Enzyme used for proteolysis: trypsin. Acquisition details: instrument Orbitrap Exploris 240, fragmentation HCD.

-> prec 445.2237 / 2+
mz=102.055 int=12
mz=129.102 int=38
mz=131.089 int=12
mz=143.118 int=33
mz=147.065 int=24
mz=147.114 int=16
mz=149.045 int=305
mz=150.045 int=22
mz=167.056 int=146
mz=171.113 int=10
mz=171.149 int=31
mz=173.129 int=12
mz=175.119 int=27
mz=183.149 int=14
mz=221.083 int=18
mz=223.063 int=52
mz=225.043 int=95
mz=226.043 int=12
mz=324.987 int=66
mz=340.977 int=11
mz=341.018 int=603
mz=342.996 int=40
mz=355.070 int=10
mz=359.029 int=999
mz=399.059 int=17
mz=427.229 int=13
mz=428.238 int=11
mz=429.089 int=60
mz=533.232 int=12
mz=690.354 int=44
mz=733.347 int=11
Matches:
1. GVTVDDQR (90%)
PTMs: none
Calculated mass: 888.4301 Da
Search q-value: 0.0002
Order not shown by the fragments: G1-V2, T3-V4, D5-Q7
Interpreted peaks: y1 175.119, y4 533.232, y6 733.347, a2 129.102